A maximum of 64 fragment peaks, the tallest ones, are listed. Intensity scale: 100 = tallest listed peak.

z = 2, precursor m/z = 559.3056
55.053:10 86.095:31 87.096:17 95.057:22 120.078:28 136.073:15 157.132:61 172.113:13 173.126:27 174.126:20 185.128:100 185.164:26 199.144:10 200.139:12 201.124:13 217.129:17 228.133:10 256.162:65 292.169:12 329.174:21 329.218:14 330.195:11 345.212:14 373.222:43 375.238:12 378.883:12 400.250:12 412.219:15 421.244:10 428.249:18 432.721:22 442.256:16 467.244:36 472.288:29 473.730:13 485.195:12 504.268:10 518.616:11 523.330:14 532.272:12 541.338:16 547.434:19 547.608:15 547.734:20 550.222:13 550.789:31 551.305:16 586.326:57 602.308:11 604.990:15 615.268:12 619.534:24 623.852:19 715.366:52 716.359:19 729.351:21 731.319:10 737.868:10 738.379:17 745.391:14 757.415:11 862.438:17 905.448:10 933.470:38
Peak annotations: y3 +PTR at 373.222, y4 +V at 472.288, y5 +N at 586.326, y6 +E at 715.366, y7 +F at 862.438, y8 +A at 933.470, y8^2+ at 467.244, b2 +AL at 185.128, b3 +A at 256.162, b5 +FE at 532.272, b7 +NV at 745.391, a2 at 157.132, precursor-17^2+ at 550.789, internal NVPT at 412.219, Imm-L/I at 86.095, Imm-F at 120.078
Top hit: ALAFENVPTR
Probability: 0.99
Mods: none
Monoisotopic mass: 1116.5928 Da
Error: +3.5 ppm
Measured neutral mass: 1116.597 Da
Order taken from the database: A1-L2, P8-R10

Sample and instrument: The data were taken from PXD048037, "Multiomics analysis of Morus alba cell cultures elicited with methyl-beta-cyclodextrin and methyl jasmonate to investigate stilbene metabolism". The sample material stems from Morus alba. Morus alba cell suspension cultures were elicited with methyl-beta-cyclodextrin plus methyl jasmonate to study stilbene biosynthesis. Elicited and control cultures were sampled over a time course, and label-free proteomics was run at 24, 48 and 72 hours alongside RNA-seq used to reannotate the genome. Conditions of this sample: material: suspension culture cells; extract: total protein, phenol extraction, tryptic digest. Proteolysis was carried out with trypsin. MS/MS on 6550 iFunnel Q-TOF LC/MS, fragmentation by CID.